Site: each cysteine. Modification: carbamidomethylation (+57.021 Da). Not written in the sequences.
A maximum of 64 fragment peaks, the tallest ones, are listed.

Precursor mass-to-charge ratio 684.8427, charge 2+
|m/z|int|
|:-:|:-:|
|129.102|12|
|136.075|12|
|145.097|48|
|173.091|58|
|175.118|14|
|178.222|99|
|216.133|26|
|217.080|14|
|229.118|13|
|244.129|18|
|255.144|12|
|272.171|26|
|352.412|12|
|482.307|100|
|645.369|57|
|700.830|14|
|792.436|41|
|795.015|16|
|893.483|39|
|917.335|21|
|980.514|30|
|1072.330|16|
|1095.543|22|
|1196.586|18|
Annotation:
| m/z | ion |
|---|---|
| 136.075 | Imm-Y |
| 145.097 | a2 |
| 173.091 | b2 |
| 175.118 | y1 |
| 217.080 | internal-TD |
| 255.144 | y2-NH3 |
| 272.171 | y2 |
| 482.307 | y4 |
| 645.369 | y5 |
| 792.436 | y6 |
| 893.483 | y7 |
| 980.514 | y8 |
| 1095.543 | y9 |
| 1196.586 | y10 |
Proposed peptides:
1) TATDSTFYPLPR (0.99)
Modified residues: none
Formula: C62H93N15O20
Calculated mass: 1367.6721 Da
Bond coverage: 9 of 11
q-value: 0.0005
Precursor neutral mass: 1367.671 Da

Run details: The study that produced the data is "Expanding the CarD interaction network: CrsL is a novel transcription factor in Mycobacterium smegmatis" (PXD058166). Sample from Mycolicibacterium smegmatis. The sample: material: cells; genotype: CarD-FLAG; treatment: anhydrotetracycline induction; dose: 1 ng/mL anhydrotetracycline; time: stationary phase (24 h); medium: Middlebrook 7H9 with 0.2% glycerol and 0.05% Tween 80; extract: anti-FLAG immunoprecipitation eluate. Protease used: trypsin. Mass spectrometer: Orbitrap Fusion Lumos. Fragmentation method: HCD.